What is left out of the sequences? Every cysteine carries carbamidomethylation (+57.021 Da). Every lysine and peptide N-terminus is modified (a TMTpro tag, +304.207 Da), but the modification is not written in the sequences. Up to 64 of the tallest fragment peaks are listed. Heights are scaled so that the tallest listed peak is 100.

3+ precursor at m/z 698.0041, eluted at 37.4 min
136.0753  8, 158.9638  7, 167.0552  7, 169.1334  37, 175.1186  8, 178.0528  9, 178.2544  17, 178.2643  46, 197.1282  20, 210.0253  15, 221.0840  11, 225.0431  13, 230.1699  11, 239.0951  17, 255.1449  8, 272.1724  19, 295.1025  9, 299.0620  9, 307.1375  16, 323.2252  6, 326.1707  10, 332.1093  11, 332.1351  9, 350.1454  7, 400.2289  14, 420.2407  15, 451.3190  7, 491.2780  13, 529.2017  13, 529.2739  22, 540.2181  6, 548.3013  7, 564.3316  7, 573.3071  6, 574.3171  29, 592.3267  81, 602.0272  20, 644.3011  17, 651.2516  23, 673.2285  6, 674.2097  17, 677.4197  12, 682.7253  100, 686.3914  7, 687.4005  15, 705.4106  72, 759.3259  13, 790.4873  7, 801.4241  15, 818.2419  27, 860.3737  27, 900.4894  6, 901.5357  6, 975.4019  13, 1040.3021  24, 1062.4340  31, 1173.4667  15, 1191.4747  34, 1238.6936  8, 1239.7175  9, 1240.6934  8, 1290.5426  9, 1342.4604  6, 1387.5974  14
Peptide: DATIPVESDTDDEGAPR, 99%
Molecular formula: C80[13C]7H139N21[15N]2O36
Theoretical neutral mass: 2090.9929 Da
Bonds covered: 15 of 16
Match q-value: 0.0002
From protein: 60S ribosomal export protein NMD3 (Nmd3, Q99L48)
Order not fixed by the main ion series: G14-A15
Peak assignments:
136.0753  8 = n/a, 158.9638  7 = n/a, 167.0552  7 = n/a, 169.1334  37 = internal PV-CO, 175.1186  8 = y1, 178.0528  9 = n/a, 178.2544  17 = n/a, 178.2643  46 = n/a, 197.1282  20 = internal PV, 210.0253  15 = n/a, 221.0840  11 = n/a, 225.0431  13 = n/a, 230.1699  11 = n/a, 239.0951  17 = n/a, 255.1449  8 = y2-NH3, 272.1724  19 = y2, 295.1025  9 = n/a, 299.0620  9 = n/a, 307.1375  16 = n/a, 323.2252  6 = n/a, 326.1707  10 = internal PVE, 332.1093  11 = internal ESD, 332.1351  9 = n/a, 350.1454  7 = n/a, 400.2289  14 = y4, 420.2407  15 = b1, 451.3190  7 = n/a, 491.2780  13 = b2, 529.2017  13 = n/a, 529.2739  22 = y5, 540.2181  6 = n/a, 548.3013  7 = n/a, 564.3316  7 = a3, 573.3071  6 = n/a, 574.3171  29 = b3-H2O, 592.3267  81 = b3, 602.0272  20 = n/a, 644.3011  17 = y6, 651.2516  23 = n/a, 673.2285  6 = n/a, 674.2097  17 = n/a, 677.4197  12 = a4, 682.7253  100 = n/a, 686.3914  7 = n/a, 687.4005  15 = b4-H2O, 705.4106  72 = b4, 759.3259  13 = y7, 790.4873  7 = n/a, 801.4241  15 = n/a, 818.2419  27 = n/a, 860.3737  27 = y8, 900.4894  6 = n/a, 901.5357  6 = b6, 975.4019  13 = y9, 1040.3021  24 = n/a, 1062.4340  31 = y10, 1173.4667  15 = y11-H2O, 1191.4747  34 = y11, 1238.6936  8 = n/a, 1239.7175  9 = n/a, 1240.6934  8 = n/a, 1290.5426  9 = y12, 1342.4604  6 = n/a, 1387.5974  14 = y13

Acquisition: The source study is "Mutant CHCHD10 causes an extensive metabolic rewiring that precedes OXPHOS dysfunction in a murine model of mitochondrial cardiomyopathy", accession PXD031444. The sample material stems from Mus musculus. The sample: material: heart. Proteins were subjected to digestion with trypsin. Instrument: Orbitrap Fusion Lumos (fragmentation by HCD).